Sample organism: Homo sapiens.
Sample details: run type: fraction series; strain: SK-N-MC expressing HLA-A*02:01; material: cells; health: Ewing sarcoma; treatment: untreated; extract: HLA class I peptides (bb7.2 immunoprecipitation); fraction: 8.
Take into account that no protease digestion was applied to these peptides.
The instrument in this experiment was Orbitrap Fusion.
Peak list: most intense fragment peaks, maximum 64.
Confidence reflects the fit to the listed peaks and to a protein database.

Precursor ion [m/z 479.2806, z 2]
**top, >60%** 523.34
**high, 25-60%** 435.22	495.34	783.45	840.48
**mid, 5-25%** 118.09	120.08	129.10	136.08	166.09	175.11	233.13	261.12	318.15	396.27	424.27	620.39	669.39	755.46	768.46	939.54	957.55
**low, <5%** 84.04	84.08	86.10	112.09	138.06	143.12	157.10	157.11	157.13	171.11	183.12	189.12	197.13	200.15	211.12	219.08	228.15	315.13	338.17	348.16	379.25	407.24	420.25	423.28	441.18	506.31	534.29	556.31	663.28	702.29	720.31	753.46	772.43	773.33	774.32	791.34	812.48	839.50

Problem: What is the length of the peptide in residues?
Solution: Number of residues: 9.

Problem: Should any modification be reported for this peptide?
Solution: No modifications to list.

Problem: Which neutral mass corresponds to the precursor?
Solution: With 1.00728 as the proton mass, (m/z − 1.00728) × 2 = 956.547 Da.

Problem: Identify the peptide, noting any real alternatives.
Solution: RAPVVPYGV
Confidence: 0.99

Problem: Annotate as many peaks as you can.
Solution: 112.09 imm. R-NH3, 118.09 y(1), 136.08 imm. Y, 157.10 y(2)-H2O, 175.11 y(2), 197.13 int(PV), 200.15 a(2), 211.12 b(2)-NH3, 228.15 b(2), 233.13 int(PY-CO), 261.12 int(PY), 318.15 int(PYG), 338.17 y(3), 396.27 a(4), 407.24 b(4)-NH3, 424.27 b(4), 435.22 y(4), 495.34 a(5), 506.31 b(5)-NH3, 523.34 b(5), 534.29 y(5), 620.39 b(6), 755.46 a(7), 783.45 b(7), 812.48 a(8), 840.48 b(8), 957.55 precursor
Apparently also in the isolation window: KINEAIVAV (2+, m/z 478.79): 189.12 y(2), 556.31 b(5), 669.39 b(6), 768.46 b(7), 839.50 b(8)